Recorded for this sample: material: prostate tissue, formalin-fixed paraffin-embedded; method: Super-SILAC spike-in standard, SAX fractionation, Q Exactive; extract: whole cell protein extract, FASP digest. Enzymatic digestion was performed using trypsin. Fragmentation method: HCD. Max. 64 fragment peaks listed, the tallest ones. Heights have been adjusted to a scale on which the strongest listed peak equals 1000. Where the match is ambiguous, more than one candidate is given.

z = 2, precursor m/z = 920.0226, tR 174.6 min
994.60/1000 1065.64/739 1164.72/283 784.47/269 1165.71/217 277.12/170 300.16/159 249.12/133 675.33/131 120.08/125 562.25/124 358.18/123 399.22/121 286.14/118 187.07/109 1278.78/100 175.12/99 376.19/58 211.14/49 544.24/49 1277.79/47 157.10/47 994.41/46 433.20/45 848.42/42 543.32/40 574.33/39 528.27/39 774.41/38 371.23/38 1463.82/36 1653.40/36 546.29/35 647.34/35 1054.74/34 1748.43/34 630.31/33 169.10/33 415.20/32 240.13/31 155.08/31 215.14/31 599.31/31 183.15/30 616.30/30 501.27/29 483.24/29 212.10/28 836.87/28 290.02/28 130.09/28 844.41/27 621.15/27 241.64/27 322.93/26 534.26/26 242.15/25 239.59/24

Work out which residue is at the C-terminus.
Arginine, symbol R.

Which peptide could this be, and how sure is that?
EFVGQ(deam)LVAPLPLGTGALR
Conf.: 0.99

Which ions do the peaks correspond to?
y10 994.60; y11 1065.64; y12 1164.72; y8 784.47; b2 277.12; internal GQ(deam)L 300.16; a2 249.12; b6 675.33; immonium F 120.08; b5 562.25; b3-H2O 358.18; internal VGQ(deam)L 399.22; internal VGQ(deam) 286.14; internal GQ(deam) 187.07; y1 175.12; b3 376.19; internal PL 211.14; b5-H2O 544.24; y13 1277.79; internal VG 157.10; b4 433.20; y6 574.33; b7 774.41; a6 647.34; internal AP 169.10; b4-H2O 415.20; internal PL-CO 183.15; a5 534.26; internal GAL 242.15

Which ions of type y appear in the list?
y1, y6, y8, y10, y11, y12 and y13.

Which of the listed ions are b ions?
b2, b3, b4, b5, b6 and b7.